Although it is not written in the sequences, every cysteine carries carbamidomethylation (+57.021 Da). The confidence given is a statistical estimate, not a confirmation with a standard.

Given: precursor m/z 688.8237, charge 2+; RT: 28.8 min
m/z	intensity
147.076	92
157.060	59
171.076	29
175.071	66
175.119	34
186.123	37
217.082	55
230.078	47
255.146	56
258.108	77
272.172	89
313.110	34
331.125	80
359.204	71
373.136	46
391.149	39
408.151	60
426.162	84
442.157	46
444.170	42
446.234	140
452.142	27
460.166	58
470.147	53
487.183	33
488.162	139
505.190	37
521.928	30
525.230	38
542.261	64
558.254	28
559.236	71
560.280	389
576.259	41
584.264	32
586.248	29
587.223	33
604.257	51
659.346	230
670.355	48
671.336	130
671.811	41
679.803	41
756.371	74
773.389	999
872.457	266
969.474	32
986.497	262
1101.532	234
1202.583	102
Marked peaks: 175.119 is y1, 272.172 is y2, 359.204 is y3, 446.234 is y4, 560.280 is y5, 659.346 is y6, 773.389 is y7, 872.457 is y8, 986.497 is y9, 1101.532 is y10, 1202.583 is y11, 175.071 is b2, 391.149 is b4, 505.190 is b5, 604.257 is b6, 255.146 is y2-NH3, 542.261 is y5-H2O, 756.371 is y7-NH3, 969.474 is y9-NH3, 157.060 is b2-H2O, 258.108 is b3-H2O, 373.136 is b4-H2O, 487.183 is b5-H2O, 488.162 is b5-NH3, 586.248 is b6-H2O, 587.223 is b6-NH3, 147.076 is a2, 576.259 is a6, 217.082 is int TD, 230.078 is int DN, 331.125 is int TDN
Putative peptide: SSTDNVNVNSSPR
Est. probability: 0.99
Modified residues: none | Molecular formula: C53H89N19O24 | Monoisotopic mass: 1375.6328 Da | Error: +0.0 ppm | Share of listed intensity explained: 81% | Backbone bonds with an ion: 11 of 12 | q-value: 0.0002 | Protein match: Uncharacterized protein (RvY_17486-1, A0A1D1W291) | Residues: 971-983 | Stretches of unproven order: none

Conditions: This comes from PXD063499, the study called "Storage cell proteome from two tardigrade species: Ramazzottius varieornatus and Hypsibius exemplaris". Species listed for the study: Ramazzottius varieornatus and Hypsibius exemplaris. The sample: material: storage cells; treatment: starved 48 h. Enzymatic digestion was performed using trypsin. Fragmentation was carried out by HCD, with Orbitrap Exploris 480 as the instrument.